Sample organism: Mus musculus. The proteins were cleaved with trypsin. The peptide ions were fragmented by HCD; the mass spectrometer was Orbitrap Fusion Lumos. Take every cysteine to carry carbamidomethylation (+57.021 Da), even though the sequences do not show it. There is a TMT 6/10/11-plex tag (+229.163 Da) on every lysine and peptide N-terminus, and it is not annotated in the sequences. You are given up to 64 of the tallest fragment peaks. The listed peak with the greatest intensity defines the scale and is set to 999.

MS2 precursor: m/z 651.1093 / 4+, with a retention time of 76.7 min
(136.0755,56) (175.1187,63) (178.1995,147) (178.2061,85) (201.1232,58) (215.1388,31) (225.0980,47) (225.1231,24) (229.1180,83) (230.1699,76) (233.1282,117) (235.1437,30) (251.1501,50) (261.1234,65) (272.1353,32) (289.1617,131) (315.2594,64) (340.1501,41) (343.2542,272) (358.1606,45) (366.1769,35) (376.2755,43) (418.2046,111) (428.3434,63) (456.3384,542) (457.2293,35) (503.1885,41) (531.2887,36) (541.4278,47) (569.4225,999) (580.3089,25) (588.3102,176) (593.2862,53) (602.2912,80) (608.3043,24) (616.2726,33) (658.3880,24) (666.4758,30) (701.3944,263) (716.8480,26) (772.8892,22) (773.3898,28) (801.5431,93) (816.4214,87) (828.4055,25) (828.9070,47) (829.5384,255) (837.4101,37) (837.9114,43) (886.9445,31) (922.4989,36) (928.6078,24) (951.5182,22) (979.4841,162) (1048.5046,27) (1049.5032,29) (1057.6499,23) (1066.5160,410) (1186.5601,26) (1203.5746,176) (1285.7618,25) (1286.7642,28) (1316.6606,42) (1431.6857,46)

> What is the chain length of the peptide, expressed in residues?
It contains 20 residues.

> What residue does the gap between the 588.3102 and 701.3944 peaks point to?
The spacing comes out at 113.0842. That corresponds to leucine or isoleucine (L/I), residue mass 113.0841.

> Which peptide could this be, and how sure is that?
LILPYVELDLHSYDLGIENR, probability 0.99

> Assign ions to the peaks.
569.4225 = b3+ | 456.3384 = b2+ | 1066.5160 = y9+ | 343.2542 = b1+ | 701.3944 = y6+ | 829.5384 = b5+ | 1203.5746 = y10+ | 588.3102 = y5+ | 979.4841 = y8+ | 289.1617 = y2+ | 233.1282 = internal PY-CO | 418.2046 = y3+ | 801.5431 = a5+ | 816.4214 = y7+ | 229.1180 = internal VE | 602.2912 = y10++ | 230.1699 = intact tag | 261.1234 = internal PY | 315.2594 = a1+ | 175.1187 = y1+ | 428.3434 = a2+ | 201.1232 = internal VE-CO | 136.0755 = imm(Y) | 593.2862 = y10-H2O++ | 251.1501 = internal LH | 541.4278 = a3+ | 828.9070 = y14-H2O++ isotope | 225.0980 = internal HS | 1431.6857 = y12+ | 358.1606 = internal ELD | 837.9114 = y14++ isotope | 1316.6606 = y11+ | 340.1501 = internal ELD-H2O | 503.1885 = internal HSYD | 837.4101 = y14++ | 531.2887 = y4+ | 457.2293 = internal VELD | 366.1769 = internal DLH | 272.1353 = y2-NH3+ | 886.9445 = y15++ | 666.4758 = b4+ | 1049.5032 = y9-H2O+ isotope | 773.3898 = y13++ isotope | 1286.7642 = b9+ isotope | 1048.5046 = y9-H2O+ | 828.4055 = y14-H2O++ | 1285.7618 = b9+ | 928.6078 = b6+ | 1057.6499 = b7+ | 772.8892 = y13++

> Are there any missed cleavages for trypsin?
Zero missed sites.

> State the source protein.
Isocitrate dehydrogenase [NADP] cytoplasmic (Idh1, O88844), residues 30 to 49.

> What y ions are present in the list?
y1, y2, y3, y4, y5, y6, y7, y8, y9, y10, y11, y12, y13, y14 and y15.

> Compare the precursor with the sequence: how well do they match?
Compared with the calculated m/z (651.1086), the error amounts to +1.1 ppm.